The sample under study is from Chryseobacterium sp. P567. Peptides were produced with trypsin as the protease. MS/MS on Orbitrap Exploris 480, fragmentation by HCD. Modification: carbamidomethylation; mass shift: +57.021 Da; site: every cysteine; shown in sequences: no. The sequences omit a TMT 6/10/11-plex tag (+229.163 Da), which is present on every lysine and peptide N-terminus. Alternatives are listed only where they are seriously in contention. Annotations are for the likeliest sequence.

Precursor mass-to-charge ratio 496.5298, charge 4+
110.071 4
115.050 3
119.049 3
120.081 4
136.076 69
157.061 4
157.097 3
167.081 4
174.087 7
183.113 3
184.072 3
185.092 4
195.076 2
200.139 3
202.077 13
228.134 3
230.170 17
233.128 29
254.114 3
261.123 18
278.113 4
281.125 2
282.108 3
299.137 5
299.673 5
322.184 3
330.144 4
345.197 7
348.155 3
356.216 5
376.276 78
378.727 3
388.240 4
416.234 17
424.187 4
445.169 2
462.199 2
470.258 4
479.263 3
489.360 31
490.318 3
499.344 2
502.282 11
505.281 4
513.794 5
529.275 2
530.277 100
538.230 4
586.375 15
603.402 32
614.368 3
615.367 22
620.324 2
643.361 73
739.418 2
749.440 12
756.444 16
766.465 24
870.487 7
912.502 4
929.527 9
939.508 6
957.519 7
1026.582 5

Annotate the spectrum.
{"136.076": "Y immonium", "157.097": "internal SP-CO", "167.081": "internal SP-H2O", "185.092": "internal SP", "200.139": "internal NL-CO", "228.134": "internal NL", "230.170": "whole tag", "233.128": "internal PY-CO", "261.123": "internal PY", "278.113": "internal YN", "281.125": "internal NSP-H2O", "299.137": "internal NSP", "330.144": "internal SPY-H2O", "345.197": "b1", "348.155": "internal SPY", "376.276": "y1", "388.240": "a2", "416.234": "b2", "424.187": "internal PYY", "462.199": "internal NSPY", "489.360": "y2", "502.282": "a3", "505.281": "y6-NH3++", "513.794": "y6++", "530.277": "b3", "538.230": "internal PYYN", "586.375": "y3-NH3", "603.402": "y3", "615.367": "a4", "643.361": "b4", "739.418": "b5-NH3", "749.440": "y4-NH3", "756.444": "b5", "766.465": "y4", "870.487": "b6", "912.502": "y5-NH3", "929.527": "y5", "939.508": "b7-H2O", "957.519": "b7", "1026.582": "y6"}

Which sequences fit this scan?
DANLINSPYYNLK (0.99)

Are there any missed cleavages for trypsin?
Count: 0.

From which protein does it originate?
Polysaccharide export protein (EG352_10425, A0AAD1DVR4, Chryseobacterium indologenes), residues 214 to 226; the same sequence is also encoded elsewhere (other genes: 3).

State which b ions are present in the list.
b1, b2, b3, b4, b5, b6 and b7.

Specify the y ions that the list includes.
y1, y2, y3, y4, y5 and y6.